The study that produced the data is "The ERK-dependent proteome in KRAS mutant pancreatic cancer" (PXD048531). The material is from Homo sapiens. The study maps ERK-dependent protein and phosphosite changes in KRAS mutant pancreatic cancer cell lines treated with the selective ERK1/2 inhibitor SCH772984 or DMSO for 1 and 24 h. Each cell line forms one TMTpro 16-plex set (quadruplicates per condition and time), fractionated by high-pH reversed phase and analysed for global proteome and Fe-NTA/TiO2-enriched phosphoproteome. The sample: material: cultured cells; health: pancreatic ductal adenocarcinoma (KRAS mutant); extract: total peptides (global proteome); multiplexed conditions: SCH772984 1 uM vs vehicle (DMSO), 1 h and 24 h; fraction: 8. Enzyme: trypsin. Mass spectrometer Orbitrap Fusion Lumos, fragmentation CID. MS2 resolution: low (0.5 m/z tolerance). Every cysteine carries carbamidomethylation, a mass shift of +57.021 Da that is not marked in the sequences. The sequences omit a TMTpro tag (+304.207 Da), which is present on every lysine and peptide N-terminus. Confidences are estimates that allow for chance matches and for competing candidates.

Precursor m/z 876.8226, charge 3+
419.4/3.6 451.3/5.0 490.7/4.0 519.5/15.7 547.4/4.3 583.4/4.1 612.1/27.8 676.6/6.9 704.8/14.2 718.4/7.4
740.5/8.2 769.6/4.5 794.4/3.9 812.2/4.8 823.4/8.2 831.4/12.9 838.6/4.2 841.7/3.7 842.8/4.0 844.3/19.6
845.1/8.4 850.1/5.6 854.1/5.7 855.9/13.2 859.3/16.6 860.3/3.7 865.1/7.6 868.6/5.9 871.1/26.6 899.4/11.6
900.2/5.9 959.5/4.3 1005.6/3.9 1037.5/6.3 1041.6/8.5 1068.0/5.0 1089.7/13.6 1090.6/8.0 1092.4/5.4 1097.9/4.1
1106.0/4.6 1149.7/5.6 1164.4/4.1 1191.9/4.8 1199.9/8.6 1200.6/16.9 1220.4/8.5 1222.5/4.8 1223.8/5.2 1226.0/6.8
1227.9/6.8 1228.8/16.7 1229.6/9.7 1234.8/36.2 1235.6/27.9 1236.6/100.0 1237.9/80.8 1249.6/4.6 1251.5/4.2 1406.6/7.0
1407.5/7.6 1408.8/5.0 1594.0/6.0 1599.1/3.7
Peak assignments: 451.3 = y1, 583.4 = y5++, 612.1 = y6++, 676.6 = y7++, 704.8 = y8++, 740.5 = y9++, 855.9 = y12++, 899.4 = y13++, 1041.6 = y17++, 419.4 = b1, 547.4 = b2, 718.4 = b5, 831.4 = b6, 1005.6 = b8, 1092.4 = b9, 1149.7 = b10, 1220.4 = b11, 1406.6 = b13, 1089.7 = b18++, 519.5 = y4++ or a2, 871.1 = p-H2O+++, 1407.5 = b13 iso1
Proposed peptide: NQGGGLSSSGAGEGQGPKK (firm)
Modifications: only the fixed ones | Chemical formula: C92[13C]21H189N27[15N]6O37 | Monoisotopic mass: 2627.4449 Da | Precursor error: +0.4 ppm | Share of listed intensity explained: 31% | Bonds covered: 13 of 18 | From protein: Bifunctional glutamate/proline--tRNA ligase (EPRS1, P07814) | Observed mass: 2627.446 Da